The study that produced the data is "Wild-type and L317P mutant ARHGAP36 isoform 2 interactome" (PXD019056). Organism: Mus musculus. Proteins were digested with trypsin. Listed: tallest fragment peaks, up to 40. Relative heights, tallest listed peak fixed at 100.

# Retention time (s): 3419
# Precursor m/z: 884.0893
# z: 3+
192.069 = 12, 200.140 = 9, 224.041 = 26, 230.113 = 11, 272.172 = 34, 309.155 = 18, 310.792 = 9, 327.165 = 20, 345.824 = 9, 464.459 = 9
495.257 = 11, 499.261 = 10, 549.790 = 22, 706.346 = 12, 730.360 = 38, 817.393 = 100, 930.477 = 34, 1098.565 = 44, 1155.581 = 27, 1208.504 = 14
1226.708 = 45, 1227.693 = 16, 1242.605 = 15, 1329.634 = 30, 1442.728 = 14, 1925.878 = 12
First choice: SEKEGDTQFWLSSGPALSGSWQPR (90%)
Modified residues: none; Chemical formula: C117H172N32O39; Calculated mass: 2649.2459 Da; Precursor mass error: +0.0 ppm
Fragment matches:
817.393 → y7+
1098.565 → y10+
730.360 → y6+
272.172 → y2+
930.477 → y8+
1329.634 → y13+
1155.581 → y11+
549.790 → y10++
327.165 → b3-H2O+
1242.605 → y12+
1442.728 → y14+
1208.504 → b10+
230.113 → int(TQ)